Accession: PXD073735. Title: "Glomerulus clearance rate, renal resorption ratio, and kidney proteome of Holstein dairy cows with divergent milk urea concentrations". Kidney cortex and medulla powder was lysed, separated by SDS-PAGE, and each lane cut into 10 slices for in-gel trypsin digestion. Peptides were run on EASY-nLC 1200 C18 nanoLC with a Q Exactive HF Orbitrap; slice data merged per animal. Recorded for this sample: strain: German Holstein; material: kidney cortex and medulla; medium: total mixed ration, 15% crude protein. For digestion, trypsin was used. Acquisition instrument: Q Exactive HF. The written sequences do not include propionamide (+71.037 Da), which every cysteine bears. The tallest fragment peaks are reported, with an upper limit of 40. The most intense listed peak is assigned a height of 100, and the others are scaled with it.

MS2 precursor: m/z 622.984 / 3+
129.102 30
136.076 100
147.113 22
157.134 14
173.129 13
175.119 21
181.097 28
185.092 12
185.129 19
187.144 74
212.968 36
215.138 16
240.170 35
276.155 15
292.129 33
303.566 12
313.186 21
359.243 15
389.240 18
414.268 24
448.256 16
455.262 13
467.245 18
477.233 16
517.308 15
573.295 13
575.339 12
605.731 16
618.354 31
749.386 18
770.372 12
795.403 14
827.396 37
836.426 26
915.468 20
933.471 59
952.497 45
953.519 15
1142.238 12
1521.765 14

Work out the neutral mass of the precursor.
M = (m/z − 1.00728) × 3 = 1865.930 Da.

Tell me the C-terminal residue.
R (arginine).

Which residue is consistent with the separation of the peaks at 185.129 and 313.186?
Gap: 128.057 | Match: glutamine (Q) | Residue mass: 128.059

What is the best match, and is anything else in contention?
ALQAAYGTSAPSMTSAALR
ID confidence: 99%
Alternative assignments: -

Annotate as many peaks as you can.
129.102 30 [n/a]
136.076 100 [immonium Y]
147.113 22 [n/a]
157.134 14 [a2]
173.129 13 [n/a]
175.119 21 [y1]
181.097 28 [n/a]
185.092 12 [n/a]
185.129 19 [b2]
187.144 74 [n/a]
212.968 36 [n/a]
215.138 16 [n/a]
240.170 35 [n/a]
276.155 15 [n/a]
292.129 33 [internal AYG]
303.566 12 [n/a]
313.186 21 [b3]
359.243 15 [y3]
389.240 18 [n/a]
414.268 24 [n/a]
448.256 16 [n/a]
455.262 13 [b5]
467.245 18 [y9(2+)]
477.233 16 [n/a]
517.308 15 [y5]
573.295 13 [n/a]
575.339 12 [n/a]
605.731 16 [n/a]
618.354 31 [y6]
749.386 18 [y7]
770.372 12 [n/a]
795.403 14 [n/a]
827.396 37 [n/a]
836.426 26 [y8]
915.468 20 [y9-H2O]
933.471 59 [y9]
952.497 45 [n/a]
953.519 15 [n/a]
1142.238 12 [n/a]
1521.765 14 [n/a]

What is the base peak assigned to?
m/z 136.076 is assigned as immonium Y, that is, the immonium ion of tyrosine.

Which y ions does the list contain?
y1, y3, y5, y6, y7, y8 and y9.

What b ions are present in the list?
b2, b3 and b5.

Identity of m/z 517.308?
The signal at m/z 517.308 corresponds to y5, namely the last 5 residues (SAALR), charge 1+.